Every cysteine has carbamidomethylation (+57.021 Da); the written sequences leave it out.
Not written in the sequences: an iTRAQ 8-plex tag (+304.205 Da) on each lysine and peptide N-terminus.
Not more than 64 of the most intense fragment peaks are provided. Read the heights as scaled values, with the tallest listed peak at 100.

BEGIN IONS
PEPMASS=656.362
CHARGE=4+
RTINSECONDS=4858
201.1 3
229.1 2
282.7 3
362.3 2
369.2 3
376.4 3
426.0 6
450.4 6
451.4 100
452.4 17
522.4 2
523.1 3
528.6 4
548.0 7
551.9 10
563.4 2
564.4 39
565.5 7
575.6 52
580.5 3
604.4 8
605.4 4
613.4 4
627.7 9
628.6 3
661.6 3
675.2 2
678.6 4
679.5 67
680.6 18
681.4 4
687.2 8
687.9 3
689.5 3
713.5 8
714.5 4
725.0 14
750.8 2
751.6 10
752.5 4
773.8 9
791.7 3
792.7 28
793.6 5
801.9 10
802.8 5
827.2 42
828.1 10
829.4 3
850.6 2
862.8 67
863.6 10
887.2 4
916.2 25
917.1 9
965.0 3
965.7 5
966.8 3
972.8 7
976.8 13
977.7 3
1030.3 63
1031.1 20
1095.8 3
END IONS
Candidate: ADIFVDPVLH(ox)TACALDIK
Probability correct: 0.50
Not ruled out: ADIFVDP(ox)VLHTACALDIK [0.40]
Protein match: Golgi apparatus protein 1 (Glg1, Q62638); Residues: 1051-1068; Precursor neutral mass: 2621.419 Da
Fragment ions, taking the likeliest candidate:
y1 451.4
y2 564.4
y3 679.5
y4 792.7
y5 863.6
y12++ 829.4
y13++ 887.2
b1 376.4
b3 604.4
b4 751.6
b5 850.6
b6 965.7
b14++ 916.2
b16++ 1030.3
y1 13C 452.4
y2 13C 565.5
b3 13C 605.4
y3 13C 680.6
b4 13C 752.5
y4 13C 793.6
b6 13C 966.8

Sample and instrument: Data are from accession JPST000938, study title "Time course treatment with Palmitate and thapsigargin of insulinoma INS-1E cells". Sampled organism(s): Rattus rattus. Conditions of this sample: material: INS-1E insulinoma cells; strain: INS-1E. Proteolysis: trypsin. Spectra were recorded on LTQ Orbitrap Velos using CID fragmentation. The fragment scans are low resolution (about ±0.5 m/z).